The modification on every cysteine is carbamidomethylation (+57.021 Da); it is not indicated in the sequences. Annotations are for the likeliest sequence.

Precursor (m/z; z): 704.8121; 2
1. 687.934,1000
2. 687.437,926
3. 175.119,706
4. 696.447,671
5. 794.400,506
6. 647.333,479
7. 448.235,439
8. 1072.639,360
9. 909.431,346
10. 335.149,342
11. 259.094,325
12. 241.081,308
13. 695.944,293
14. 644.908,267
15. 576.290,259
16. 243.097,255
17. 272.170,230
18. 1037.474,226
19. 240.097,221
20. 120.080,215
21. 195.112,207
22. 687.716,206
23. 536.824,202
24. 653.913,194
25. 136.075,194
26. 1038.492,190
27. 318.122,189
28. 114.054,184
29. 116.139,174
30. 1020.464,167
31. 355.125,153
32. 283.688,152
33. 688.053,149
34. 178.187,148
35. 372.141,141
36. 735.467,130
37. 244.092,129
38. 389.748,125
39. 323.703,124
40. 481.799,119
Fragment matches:
y1	175.12
y2	335.15
y3	448.24
y4	576.29
y5	647.33
y6	794.40
y7	909.43
y8	1037.47
b1	114.05
b2	243.10
b3	372.14
y2-NH3	318.12
y8-NH3	1020.46
immonium F	120.08
Peptide call: [+42.0106]-AEEQDFAQLCR [very high, 99%]
Mods: acetylation on the N-terminus; Molecular formula: C58H89N17O22S; Theoretical neutral mass: 1407.6089 Da; Precursor error: +0.5 ppm; Explained intensity: 38%; Backbone bonds with an ion: 10 of 10; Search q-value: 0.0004; From protein: Kelch-like protein 22 (Klhl22, Q99JN2); Taxon: Mus musculus; Measured neutral mass: 1407.610 Da

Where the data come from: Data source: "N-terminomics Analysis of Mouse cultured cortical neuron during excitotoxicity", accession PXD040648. The sample was taken from Mus musculus. Recorded for this sample: strain: C57BL/6; material: primary cortical neurons (embryonic, 7 days in vitro); medium: neurobasal medium with B27; extract: N-terminal peptide enrichment (TAILS); fraction: fraction 1. The peptides result from digestion with trypsin. Tandem mass spectra were obtained on LTQ Orbitrap by means of HCD fragmentation.